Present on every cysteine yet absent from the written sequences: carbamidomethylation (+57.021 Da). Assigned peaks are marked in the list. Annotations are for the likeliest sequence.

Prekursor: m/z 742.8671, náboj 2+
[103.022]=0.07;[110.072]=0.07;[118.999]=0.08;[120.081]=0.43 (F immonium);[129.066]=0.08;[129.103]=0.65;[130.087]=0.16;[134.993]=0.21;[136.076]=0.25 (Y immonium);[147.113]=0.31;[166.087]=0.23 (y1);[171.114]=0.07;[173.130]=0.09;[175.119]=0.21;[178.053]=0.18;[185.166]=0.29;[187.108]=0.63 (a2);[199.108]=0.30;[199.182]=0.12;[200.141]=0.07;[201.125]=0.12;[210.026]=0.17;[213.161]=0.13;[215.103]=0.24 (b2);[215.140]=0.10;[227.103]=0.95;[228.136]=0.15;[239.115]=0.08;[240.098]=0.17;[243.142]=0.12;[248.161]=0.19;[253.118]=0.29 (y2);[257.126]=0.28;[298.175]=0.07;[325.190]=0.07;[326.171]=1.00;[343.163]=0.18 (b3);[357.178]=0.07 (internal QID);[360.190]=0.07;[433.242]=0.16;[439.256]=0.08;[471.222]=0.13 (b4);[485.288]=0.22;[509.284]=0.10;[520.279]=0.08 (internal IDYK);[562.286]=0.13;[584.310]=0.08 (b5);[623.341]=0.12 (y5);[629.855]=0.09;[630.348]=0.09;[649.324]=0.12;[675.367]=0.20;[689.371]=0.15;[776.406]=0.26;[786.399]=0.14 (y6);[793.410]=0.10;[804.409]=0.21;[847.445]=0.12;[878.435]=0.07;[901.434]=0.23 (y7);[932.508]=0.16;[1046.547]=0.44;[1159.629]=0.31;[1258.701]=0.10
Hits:
- DVQQIDYKLESF (0.99)
PTMs: none; Calculated monoisotopic mass: 1483.7195 Da; Matched intensity: 24%; Measured neutral mass: 1483.720 Da; Specificity: one end was not made by the enzyme; Order not shown by the fragments: D1-V2, K8-E10

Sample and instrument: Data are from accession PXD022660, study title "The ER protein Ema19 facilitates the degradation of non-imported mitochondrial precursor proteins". Organisms in this study: Chlamydomonas reinhardtii and Saccharomyces cerevisiae. The study asks how the ER membrane protein Ema19 affects the fate of mitochondrial precursor proteins that fail to be imported in yeast. Sample conditions: material: cell lysate; medium: full medium with 2% glucose; extract: GFP-Trap co-immunoprecipitation, on-bead tryptic digest. Proteins were cut into peptides with trypsin. Mass spectrometer used: Q Exactive HF. Multiply charged fragments may be listed at their singly charged m/z, since the data were charge-deconvoluted.